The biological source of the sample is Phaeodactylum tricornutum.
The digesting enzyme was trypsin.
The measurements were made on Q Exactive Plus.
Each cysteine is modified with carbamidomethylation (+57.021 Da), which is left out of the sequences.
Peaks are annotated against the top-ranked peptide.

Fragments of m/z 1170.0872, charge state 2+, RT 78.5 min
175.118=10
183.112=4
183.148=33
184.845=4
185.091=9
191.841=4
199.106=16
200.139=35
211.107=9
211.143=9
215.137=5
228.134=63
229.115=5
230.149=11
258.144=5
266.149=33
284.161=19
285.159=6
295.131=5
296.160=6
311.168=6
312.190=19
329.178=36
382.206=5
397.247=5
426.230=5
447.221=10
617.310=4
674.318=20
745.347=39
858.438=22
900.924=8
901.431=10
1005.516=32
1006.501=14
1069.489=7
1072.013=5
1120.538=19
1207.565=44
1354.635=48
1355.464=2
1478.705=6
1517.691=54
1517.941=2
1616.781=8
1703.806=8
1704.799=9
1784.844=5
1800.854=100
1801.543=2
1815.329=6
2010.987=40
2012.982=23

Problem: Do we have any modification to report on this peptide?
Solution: Modifications to report: none.

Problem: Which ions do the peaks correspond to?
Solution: y1+ = 175.118; y6+ = 674.318; y7+ = 745.347; y8+ = 858.438; y9+ = 1005.516; y10+ = 1120.538; y11+ = 1207.565; y12+ = 1354.635; y13+ = 1517.691; y14+ = 1616.781; y15+ = 1703.806; y16+ = 1800.854; y16++ = 900.924; y18+ = 2010.987; b2+ = 228.134; b3+ = 329.178; b4+ = 426.230; b2-NH3+ = 211.107; b3-H2O+ = 311.168; a2+ = 200.139; internal PL-CO = 183.148; internal PS = 185.091; internal TP = 199.106; internal PL = 211.143; internal IT = 215.137; internal PSV-H2O = 266.149; internal PSV = 284.161; internal ITP = 312.190; internal PSVY = 447.221; y16++ isotope = 901.431; y15+ isotope = 1704.799

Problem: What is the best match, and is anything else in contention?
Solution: NITPLPSVYFSDFIAANQGER (prob. 99%)

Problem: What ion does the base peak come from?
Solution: The signal at m/z 1800.854 corresponds to y16+, namely the last 16 residues (PSVYFSDFIAANQGER), charge 1+.